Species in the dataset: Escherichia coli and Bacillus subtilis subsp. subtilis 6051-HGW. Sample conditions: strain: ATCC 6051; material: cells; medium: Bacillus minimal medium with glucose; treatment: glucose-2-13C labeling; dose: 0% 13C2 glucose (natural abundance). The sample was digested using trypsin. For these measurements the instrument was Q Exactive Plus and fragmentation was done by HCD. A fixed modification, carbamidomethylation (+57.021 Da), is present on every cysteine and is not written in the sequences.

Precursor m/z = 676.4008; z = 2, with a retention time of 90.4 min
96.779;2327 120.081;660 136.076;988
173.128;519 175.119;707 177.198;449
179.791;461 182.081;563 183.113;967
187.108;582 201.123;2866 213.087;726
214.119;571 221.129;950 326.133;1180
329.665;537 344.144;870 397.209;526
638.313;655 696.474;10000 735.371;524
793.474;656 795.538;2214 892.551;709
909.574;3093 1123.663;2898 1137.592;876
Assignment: EVDVNVPVIIVR
Confidence: 99%
Mods: none
Bonds covered: 6 of 11
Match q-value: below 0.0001
From protein: UDP-N-acetylmuramoyl-L-alanyl-D-glutamate--2,6-diaminopimelate ligase (murE, Q03523)
Precursor neutral mass: 1350.787 Da
Peak annotations: y6 at 696.474; y8 at 909.574; y10 at 1123.663; a2 at 201.123; y7 at 795.538; b3-18 at 326.133; b3 at 344.144; y8-17 at 892.551; y1 at 175.119; b6-18 at 638.313; int(VN) at 214.119; b7-18 at 735.371